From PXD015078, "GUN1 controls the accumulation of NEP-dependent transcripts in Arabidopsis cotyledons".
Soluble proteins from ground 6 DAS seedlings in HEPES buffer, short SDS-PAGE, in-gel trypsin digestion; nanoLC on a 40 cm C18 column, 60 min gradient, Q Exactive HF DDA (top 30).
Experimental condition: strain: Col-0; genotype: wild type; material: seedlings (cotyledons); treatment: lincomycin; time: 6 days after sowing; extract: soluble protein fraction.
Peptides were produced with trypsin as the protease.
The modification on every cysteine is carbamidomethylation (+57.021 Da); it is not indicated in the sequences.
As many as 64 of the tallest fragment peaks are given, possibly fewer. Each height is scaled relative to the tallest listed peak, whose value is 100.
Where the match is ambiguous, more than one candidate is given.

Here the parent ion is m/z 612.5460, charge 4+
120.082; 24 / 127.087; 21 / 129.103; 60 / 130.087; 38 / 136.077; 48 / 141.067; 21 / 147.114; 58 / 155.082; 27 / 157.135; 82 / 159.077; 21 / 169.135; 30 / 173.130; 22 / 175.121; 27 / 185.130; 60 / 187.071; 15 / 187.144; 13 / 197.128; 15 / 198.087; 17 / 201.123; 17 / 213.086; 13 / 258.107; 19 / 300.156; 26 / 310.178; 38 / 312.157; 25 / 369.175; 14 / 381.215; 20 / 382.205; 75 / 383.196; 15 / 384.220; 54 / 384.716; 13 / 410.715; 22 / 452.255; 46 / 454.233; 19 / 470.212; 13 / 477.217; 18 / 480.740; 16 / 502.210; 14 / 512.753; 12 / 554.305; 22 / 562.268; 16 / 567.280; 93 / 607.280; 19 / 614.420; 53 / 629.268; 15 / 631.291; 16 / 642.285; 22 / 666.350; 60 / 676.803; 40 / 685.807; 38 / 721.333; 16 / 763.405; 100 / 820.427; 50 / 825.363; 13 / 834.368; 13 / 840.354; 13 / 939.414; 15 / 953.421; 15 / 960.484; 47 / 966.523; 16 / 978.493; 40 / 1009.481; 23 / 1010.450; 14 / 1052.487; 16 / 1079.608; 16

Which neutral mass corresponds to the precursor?
First m/z − 1.00728, then × 4: 2446.155 Da.

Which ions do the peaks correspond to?
763.41 is y7; 567.28 is y5; 157.14 is a2; 382.21 is y7++; 185.13 is b2; 129.10 is y1-H2O; 666.35 is y6; 147.11 is y1; 820.43 is y8; 136.08 is Y immonium; 960.48 is y10-H2O; 452.26 is y4; 978.49 is y10; 676.80 is b13-H2O++; 310.18 is y2; 685.81 is b13++; 130.09 is y1-NH3; 169.14 is internal PV-CO; 155.08 is internal GP; 300.16 is b3; 312.16 is internal PVD; 642.29 is b12++; 410.72 is y8++; 127.09 is internal GP-CO; 141.07 is internal GT-H2O; 159.08 is internal GT; 381.22 is y3; 454.23 is internal PVDAA; 477.22 is b9++; 562.27 is b11++; 480.74 is y10-H2O++; 1052.49 is b10; 383.20 is internal PVDA; 197.13 is internal PV; 187.07 is internal AD; 953.42 is b9; 369.18 is b4-H2O; 502.21 is b5; 834.37 is b17-NH3++

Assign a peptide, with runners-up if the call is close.
LADSDGKEHVACSVGTGPVDAAYK
Assignment confidence: 99%